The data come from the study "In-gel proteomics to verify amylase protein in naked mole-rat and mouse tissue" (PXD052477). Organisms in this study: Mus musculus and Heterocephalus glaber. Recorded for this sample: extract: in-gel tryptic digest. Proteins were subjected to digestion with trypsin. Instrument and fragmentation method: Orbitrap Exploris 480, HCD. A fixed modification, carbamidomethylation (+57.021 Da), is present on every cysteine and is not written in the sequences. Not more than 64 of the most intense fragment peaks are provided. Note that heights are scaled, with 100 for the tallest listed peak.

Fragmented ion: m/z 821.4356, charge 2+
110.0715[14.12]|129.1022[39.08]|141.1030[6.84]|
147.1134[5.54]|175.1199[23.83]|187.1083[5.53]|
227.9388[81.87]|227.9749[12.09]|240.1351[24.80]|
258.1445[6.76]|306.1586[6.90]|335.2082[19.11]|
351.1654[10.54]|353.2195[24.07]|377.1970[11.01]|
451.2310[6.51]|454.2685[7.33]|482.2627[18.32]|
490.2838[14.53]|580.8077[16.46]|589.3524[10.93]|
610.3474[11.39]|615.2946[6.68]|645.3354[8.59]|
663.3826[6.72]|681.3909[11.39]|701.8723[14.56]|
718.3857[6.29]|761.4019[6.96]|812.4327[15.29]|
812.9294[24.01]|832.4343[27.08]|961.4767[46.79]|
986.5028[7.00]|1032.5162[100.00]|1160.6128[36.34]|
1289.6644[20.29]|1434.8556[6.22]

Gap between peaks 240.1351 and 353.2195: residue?
Gap: 113.0844 | Match: leucine or isoleucine (L/I) | Residue mass: 113.0841

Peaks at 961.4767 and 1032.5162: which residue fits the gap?
The gap comes to 71.0395. The residue that fits is alanine (A), residue mass 71.0371.

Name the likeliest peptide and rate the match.
[-17.0265]-QKLEKAENEVLAMR
How sure: confident, 99%

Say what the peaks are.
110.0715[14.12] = ?|129.1022[39.08] = ?|141.1030[6.84] = ?|
147.1134[5.54] = ?|175.1199[23.83] = y1|187.1083[5.53] = ?|
227.9388[81.87] = ?|227.9749[12.09] = ?|240.1351[24.80] = b2|
258.1445[6.76] = internal EK|306.1586[6.90] = y2|335.2082[19.11] = b3-H2O|
351.1654[10.54] = ?|353.2195[24.07] = b3|377.1970[11.01] = y3|
451.2310[6.51] = ?|454.2685[7.33] = a4|482.2627[18.32] = b4|
490.2838[14.53] = y4|580.8077[16.46] = y10++|589.3524[10.93] = y5|
610.3474[11.39] = b5|615.2946[6.68] = ?|645.3354[8.59] = y11++|
663.3826[6.72] = b6-H2O|681.3909[11.39] = b6|701.8723[14.56] = y12++|
718.3857[6.29] = y6|761.4019[6.96] = ?|812.4327[15.29] = p-H2O++|
812.9294[24.01] = p-NH3++|832.4343[27.08] = y7|961.4767[46.79] = y8|
986.5028[7.00] = ?|1032.5162[100.00] = y9|1160.6128[36.34] = y10|
1289.6644[20.29] = y11|1434.8556[6.22] = ?

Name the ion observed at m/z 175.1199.
What appears at m/z 175.1199 is y1, namely the last residue (R), charge 1+.